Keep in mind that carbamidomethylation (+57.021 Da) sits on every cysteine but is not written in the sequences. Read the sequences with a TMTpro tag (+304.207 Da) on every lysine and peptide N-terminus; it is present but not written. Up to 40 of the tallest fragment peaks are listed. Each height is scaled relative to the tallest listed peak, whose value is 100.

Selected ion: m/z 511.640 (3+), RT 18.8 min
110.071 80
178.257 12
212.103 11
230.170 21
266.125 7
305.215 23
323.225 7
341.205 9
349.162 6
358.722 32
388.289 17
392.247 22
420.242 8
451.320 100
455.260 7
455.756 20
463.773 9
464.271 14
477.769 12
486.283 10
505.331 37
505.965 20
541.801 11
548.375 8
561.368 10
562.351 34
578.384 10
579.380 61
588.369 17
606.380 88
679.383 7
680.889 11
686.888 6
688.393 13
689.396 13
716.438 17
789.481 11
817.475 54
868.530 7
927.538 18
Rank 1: SLTPNHQK
Certainty: 99%
Competing matches: none
Modifications: only the fixed ones | Chemical formula: C55[13C]14H115N15[15N]4O19 | Theoretical neutral mass: 1531.8968 Da | Matched intensity: 81% | Backbone bonds with an ion: 6 of 7 | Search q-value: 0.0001 | From protein: Caveolae-associated protein 2 (Cavin2, Q63918) | Location: 274-281 | Order not shown by the fragments: P4-N5
Assignments:
* 451.32 = y1
* 606.38 = b3
* 110.07 = imm. H
* 579.38 = y2
* 817.48 = b5
* 505.33 = b2
* 562.35 = y2-NH3
* 358.72 = y3²⁺
* 305.22 = intact tag
* 392.25 = b1
* 455.76 = y5-NH3²⁺
* 505.97 = prec-NH3³⁺
* 927.54 = y5
* 588.37 = b3-H2O
* 716.44 = y3
* 464.27 = y5²⁺
* 477.77 = b6²⁺
* 789.48 = a5
* 212.10 = internal-PN
* 541.80 = b7²⁺
* 561.37 = y2-H2O
* 578.38 = a3
* 266.13 = internal-HQ
* 349.16 = internal-PNH

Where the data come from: The sample was obtained from Mus musculus. The sample: material: heart. Digestion enzyme: trypsin. How were the spectra acquired? On Orbitrap Fusion Lumos, using HCD.